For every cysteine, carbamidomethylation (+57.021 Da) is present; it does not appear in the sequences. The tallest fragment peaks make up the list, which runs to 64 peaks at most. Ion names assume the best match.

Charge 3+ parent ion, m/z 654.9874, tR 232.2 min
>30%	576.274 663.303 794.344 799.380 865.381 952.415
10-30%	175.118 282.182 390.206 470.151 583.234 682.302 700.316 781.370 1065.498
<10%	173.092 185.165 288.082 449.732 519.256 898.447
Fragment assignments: 175.12: y1 +R, 390.21: y3 +TN, 519.26: y4 +E, 576.27: y5 +G, 663.30: y6 +S, 794.34: y7 +M, 865.38: y8 +A, 952.42: y9 +S, 1065.50: y10 +L, 700.32: b7, 799.38: b8 +V, 898.45: b9 +V, 470.15: b5-H2O, 583.23: b6-H2O, 682.30: b7-H2O, 781.37: b8-H2O, 173.09: a2, 288.08: GDD internal
Possible sequences:
1) EAGDDLVVVLSAMSGETNR: 0.99
PTMs: none | Molecular formula: C80H135N23O32S | Monoisotopic mass: 1961.9364 Da | Error: +2.0 ppm | Matched intensity: 97% | Bonds covered: 11 of 18 | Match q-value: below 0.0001 | Protein match: Aspartate kinase (PP_4473, Q88EI9) | Residues: 31-49

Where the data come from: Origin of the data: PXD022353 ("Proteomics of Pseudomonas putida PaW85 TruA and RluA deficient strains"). The biological material was derived from Pseudomonas putida KT2440. Experimental condition: strain: PaW85 (KT2440 isogenic); material: whole cells; genotype: wild type; medium: M9 glucose + casamino acids; time: mid-log phase. Digestion: trypsin. The instrument was LTQ Orbitrap XL.